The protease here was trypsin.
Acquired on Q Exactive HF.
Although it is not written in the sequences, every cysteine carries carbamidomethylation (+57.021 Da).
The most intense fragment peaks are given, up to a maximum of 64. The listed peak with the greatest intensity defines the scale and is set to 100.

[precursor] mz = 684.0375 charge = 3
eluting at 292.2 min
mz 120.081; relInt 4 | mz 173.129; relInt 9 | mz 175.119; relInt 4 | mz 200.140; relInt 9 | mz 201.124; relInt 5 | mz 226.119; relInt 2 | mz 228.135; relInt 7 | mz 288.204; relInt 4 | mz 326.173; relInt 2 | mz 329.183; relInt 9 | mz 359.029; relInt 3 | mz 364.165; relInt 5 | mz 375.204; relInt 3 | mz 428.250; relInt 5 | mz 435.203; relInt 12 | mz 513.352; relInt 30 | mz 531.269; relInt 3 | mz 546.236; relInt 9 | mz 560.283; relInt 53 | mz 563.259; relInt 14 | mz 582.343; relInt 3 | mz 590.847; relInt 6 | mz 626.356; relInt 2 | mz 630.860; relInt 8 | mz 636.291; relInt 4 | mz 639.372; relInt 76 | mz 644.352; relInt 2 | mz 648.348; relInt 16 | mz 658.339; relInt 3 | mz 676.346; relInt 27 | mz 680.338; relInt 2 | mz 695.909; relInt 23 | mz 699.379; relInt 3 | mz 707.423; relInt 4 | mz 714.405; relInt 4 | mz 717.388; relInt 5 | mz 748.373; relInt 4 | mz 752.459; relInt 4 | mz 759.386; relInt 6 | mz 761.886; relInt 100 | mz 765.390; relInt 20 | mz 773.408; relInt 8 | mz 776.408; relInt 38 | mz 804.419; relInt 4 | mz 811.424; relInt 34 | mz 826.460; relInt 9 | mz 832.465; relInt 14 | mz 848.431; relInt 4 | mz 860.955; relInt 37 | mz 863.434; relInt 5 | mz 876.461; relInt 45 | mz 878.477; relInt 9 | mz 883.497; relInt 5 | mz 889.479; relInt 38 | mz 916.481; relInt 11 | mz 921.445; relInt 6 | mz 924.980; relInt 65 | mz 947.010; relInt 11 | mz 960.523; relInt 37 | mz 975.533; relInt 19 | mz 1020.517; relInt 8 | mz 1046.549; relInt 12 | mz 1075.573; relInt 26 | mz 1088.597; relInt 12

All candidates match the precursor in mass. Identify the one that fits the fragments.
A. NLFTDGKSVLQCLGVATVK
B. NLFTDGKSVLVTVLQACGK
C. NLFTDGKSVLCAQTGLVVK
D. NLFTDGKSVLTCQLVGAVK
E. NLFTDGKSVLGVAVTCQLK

Choose B, NLFTDGKSVLVTVLQACGK. Matched b and y fragment ions: 7 for A, 10 for B, 8 for C, 7 for D and 7 for E.

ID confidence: 99%
Assigned peaks: 364.165 = y3+, 435.203 = y4+, 563.259 = y5+, 676.346 = y6+, 876.461 = y8+, 975.533 = y9+, 228.135 = b2+, 375.204 = b3+, 863.434 = b8+, 1075.573 = b10+, 546.236 = y5-NH3+, 200.140 = a2+, 120.081 = imm. F